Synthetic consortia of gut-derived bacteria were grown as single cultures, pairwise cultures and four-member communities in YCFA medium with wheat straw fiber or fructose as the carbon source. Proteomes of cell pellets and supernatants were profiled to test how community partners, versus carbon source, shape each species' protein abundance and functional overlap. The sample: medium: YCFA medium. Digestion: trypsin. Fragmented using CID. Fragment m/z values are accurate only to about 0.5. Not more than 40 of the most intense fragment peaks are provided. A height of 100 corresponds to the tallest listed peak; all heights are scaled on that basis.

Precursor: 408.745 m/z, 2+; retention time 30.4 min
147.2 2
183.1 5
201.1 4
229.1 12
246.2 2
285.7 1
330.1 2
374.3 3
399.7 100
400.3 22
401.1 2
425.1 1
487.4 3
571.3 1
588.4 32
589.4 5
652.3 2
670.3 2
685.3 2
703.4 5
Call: LDTLQVK (99%)
PTMs: none
Chemical formula: C36H65N9O12
Calculated monoisotopic mass: 815.4753 Da
Explained intensity: 83%
Bonds covered: 6 of 6
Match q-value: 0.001
Measured neutral mass: 815.475 Da
Assignments: 147.2 -> y1; 246.2 -> y2; 374.3 -> y3; 487.4 -> y4; 588.4 -> y5; 703.4 -> y6; 229.1 -> b2; 330.1 -> b3; 685.3 -> y6-H2O; 201.1 -> a2; 399.7 -> parent-H2O 2+; 589.4 -> y5 isotope